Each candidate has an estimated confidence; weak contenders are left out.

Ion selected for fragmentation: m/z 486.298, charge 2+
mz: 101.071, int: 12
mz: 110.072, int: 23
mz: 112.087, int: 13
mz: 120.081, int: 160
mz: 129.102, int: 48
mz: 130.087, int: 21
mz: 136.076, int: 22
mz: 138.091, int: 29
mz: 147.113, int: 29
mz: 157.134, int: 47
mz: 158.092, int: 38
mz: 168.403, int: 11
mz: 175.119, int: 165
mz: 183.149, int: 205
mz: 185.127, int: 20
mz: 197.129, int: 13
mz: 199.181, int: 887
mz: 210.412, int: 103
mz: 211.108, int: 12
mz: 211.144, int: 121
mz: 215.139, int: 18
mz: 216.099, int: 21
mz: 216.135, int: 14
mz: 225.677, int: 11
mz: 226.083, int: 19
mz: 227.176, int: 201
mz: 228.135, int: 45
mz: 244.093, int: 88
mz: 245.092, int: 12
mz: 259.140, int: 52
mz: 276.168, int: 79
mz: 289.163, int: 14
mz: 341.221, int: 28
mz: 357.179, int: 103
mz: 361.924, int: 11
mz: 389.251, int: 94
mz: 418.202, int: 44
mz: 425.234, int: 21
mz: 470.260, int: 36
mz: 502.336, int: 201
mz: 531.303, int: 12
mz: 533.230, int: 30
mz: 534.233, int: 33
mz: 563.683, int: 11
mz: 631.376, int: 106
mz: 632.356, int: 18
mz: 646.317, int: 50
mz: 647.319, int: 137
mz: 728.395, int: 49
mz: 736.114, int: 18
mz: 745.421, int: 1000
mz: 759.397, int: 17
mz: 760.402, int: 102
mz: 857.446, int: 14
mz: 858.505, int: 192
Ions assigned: 175.119: y1+ | 276.168: y2+ | 389.251: y3+ | 502.336: y4+ | 631.376: y5+ | 745.421: y6+ | 858.505: y7+ | 227.176: b2+ | 341.221: b3+ | 470.260: b4+ | 158.092: y1-NH3+ | 259.140: y2-NH3+ | 728.395: y6-NH3+ | 199.181: a2+ | 197.129: internal IT-H2O | 215.139: internal IT | 216.099: internal NE-CO | 226.083: internal NE-H2O | 228.135: internal IN | 244.093: internal NE | 357.179: internal INE | 112.087: R-NH3 immonium
Suggested sequence: IINELITR - 0.99
Mods: none
Elemental formula: C43H78N12O13
Intensity explained: 71%
Cleavages seen: 7 of 7
From protein: RNA polymerase sigma-54 factor (sigL, P24219)
Residues: 301-308
Protein's organism: Bacillus subtilis
Precursor neutral mass: 970.581 Da

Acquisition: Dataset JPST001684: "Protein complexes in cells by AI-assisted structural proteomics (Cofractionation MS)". Sample origin: Bacillus subtilis subsp. subtilis str. 168. Recorded for this sample: strain: 168. The enzyme used for digestion was trypsin. Instrument for these spectra: Q Exactive.